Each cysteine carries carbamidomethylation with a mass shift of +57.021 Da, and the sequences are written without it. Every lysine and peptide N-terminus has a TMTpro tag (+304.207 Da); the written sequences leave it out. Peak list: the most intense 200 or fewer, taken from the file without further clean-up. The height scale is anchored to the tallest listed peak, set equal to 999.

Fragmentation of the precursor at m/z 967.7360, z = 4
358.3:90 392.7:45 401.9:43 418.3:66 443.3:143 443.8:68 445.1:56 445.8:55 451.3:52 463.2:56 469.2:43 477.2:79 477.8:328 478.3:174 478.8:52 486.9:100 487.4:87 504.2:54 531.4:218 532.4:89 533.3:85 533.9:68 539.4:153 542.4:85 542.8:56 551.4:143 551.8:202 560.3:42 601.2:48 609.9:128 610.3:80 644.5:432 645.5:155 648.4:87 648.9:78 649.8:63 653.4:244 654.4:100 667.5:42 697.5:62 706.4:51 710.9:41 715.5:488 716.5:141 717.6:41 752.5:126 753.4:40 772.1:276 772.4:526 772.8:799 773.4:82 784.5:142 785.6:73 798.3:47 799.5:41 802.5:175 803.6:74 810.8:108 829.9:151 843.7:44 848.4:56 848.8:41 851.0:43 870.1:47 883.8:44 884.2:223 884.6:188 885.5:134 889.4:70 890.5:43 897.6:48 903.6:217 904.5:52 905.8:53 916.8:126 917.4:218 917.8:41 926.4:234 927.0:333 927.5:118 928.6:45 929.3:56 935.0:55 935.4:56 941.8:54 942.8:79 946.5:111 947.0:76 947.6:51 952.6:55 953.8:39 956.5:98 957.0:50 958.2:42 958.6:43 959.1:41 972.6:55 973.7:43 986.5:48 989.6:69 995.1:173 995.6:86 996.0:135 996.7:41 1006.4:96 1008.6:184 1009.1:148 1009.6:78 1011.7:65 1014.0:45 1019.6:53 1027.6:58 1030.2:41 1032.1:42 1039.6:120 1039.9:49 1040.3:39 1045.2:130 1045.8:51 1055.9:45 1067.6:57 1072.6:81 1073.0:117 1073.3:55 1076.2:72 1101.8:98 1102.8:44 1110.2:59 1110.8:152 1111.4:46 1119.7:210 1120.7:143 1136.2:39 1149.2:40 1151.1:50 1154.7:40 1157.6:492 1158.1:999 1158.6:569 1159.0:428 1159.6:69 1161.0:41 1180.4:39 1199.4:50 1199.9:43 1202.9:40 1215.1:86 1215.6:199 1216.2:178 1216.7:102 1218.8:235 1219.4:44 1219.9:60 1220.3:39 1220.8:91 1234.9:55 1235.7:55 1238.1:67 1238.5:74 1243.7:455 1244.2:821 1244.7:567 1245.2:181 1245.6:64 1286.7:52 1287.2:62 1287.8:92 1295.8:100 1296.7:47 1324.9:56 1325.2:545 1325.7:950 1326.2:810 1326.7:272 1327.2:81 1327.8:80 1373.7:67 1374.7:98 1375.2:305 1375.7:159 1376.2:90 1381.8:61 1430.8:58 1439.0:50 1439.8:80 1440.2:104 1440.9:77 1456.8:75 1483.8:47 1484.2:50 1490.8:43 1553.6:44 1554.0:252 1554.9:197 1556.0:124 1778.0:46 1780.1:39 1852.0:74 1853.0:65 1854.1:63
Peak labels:
539.4: y5
653.4: y6 +N
752.5: y7 +V
889.4: y8 +H
946.5: y9 +G
1295.8: y11 +YW
648.4: y11^2
1852.0: y16
926.4: y16^2
995.1: y17^2 +H
1157.6: y20^2 +PEV
772.4: y20^3
1215.1: y21^2 +D
1243.7: y22^2 +G
1325.2: y23^2 +Y
1374.7: y24^2 +V
418.3: b1 +L
531.4: b2 +L
644.5: b3 +L
715.5: b4 +A
802.5: b5 +S
903.6: b6 +T
1119.7: b8 +SE
1218.8: b9 +V
1381.8: b10 +Y
1008.6: b16^2
1286.7: b21^2
697.5: b4-H2O
784.5: b5-H2O
972.6: b7-H2O
1101.8: b8-H2O
532.4: b2 13C
645.5: b3 13C
654.4: y6 13C
716.5: b4 13C
753.4: y7 13C
785.6: b5-H2O 13C
803.6: b5 13C
890.5: y8 13C
904.5: b6 13C
973.7: b7-H2O 13C
1102.8: b8-H2O 13C
1120.7: b8 13C
1296.7: y11 13C
1853.0: y16 13C
Match: LLLASTSEVYGDPEVHPQSEDYWGHVNPIGPR picked at isotope +1, 85%; none of these, 15%
Theoretical neutral mass: 3865.9236 Da
Intensity explained: 29%
Backbone bonds with an ion: 19 of 31
Precursor neutral mass: 3866.915 Da (M+1 peak)
Order taken from the database: S7-E8, P13-V15, P17-D21, Y22-W23, P28-R32

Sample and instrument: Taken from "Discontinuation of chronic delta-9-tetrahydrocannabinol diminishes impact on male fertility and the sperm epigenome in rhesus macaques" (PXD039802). organism=Macaca mulatta. Sample details: run type: fraction series; material: seminal fluid; mixed conditions: pre-THC, moderate THC, heavy THC and post-discontinuation samples plus pooled reference. The enzyme used for digestion was trypsin. What were the spectra measured on? Orbitrap Fusion. Low-resolution MS/MS; allow 0.5 m/z on fragment masses.